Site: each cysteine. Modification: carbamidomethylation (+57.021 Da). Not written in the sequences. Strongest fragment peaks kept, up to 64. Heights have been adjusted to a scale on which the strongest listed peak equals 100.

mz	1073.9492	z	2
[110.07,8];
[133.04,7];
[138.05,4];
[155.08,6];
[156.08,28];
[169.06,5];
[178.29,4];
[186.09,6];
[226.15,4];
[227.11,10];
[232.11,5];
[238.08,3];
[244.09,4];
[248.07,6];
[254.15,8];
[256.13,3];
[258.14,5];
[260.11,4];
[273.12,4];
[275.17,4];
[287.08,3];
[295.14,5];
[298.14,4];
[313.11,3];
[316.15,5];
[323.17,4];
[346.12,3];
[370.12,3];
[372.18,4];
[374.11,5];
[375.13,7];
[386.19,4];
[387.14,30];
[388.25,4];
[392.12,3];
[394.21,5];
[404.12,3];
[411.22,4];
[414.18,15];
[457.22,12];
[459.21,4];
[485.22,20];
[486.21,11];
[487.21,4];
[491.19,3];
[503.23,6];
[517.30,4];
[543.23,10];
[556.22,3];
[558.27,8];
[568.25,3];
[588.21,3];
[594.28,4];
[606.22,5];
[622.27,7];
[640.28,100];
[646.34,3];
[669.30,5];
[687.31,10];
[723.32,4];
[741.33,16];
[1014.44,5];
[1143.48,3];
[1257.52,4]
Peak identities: 156.08 [y1 +H], 227.11 [y2 +A], 387.14 [y3 +C], 486.21 [y4 +V], 543.23 [y5 +G], 640.28 [y6 +P], 741.33 [y7 +T], 1014.44 [y9 +CL], 1143.48 [y10 +E], 1257.52 [y11 +N], 186.09 [b2 +GQ], 273.12 [b3 +S], 723.32 [y7-18], 169.06 [b2-17], 313.11 [b4-17], 155.08 [internal PG], 232.11 [internal CV-28], 244.09 [internal NE], 248.07 [internal SC], 254.15 [internal PGV], 256.13 [internal TPG], 260.11 [internal CV], 375.13 [internal CVD], 392.12 [internal SGSC], 404.12 [internal NEC], 414.18 [internal PGVC], 485.22 [internal PGVCA], 110.07 [imm(H)], 133.04 [imm(C(cam))]
Possible identities:
  GQSGSCVDVNECLTPGVCAH, probability 99%
Modified residues: only the fixed ones
Chemical formula: C84H135N27O33S3
Matched intensity: 68%
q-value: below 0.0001
Source protein: Latent-transforming growth factor beta-binding protein 2 (LTBP2, Q14767)
Termini: one end was not made by the enzyme

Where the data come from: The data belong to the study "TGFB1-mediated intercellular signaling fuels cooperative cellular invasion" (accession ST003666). The sample originates from Homo sapiens. The sample: material: conditioned medium; strain: follower subpopulation. The proteins underwent trypsin digestion. Mass spectrometer Thermo Orbitrap Fusion Lumos Tribrid, fragmentation HCD.